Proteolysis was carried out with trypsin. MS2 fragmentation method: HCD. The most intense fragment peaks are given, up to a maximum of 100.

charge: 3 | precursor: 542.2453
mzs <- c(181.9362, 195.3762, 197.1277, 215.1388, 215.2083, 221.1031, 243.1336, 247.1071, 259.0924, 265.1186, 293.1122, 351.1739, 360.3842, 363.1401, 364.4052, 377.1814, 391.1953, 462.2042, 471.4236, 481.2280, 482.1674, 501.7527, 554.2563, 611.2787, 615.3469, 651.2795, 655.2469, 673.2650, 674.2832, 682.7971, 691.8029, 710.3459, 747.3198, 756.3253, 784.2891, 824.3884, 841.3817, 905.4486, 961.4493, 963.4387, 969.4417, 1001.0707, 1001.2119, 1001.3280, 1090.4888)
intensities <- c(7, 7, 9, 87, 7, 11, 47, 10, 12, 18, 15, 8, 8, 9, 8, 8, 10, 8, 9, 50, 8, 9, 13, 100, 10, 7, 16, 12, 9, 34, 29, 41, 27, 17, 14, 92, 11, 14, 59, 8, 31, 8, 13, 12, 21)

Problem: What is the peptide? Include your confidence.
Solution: LEEYEHNVGYSER
Confidence in the match: confident, 99%

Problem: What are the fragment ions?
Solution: 215.1388: a2, 243.1336: b2, 259.0924: internal EE, 265.1186: internal EY-CO, 293.1122: internal EY, 391.1953: y3, 481.2280: y8^2, 554.2563: y4, 611.2787: y5, 682.7971: y11-H2O^2, 691.8029: y11^2, 710.3459: y6, 747.3198: y12-H2O^2, 756.3253: y12^2, 824.3884: y7, 961.4493: y8, 1090.4888: y9

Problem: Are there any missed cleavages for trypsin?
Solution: The peptide contains none.

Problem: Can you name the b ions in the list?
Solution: b2.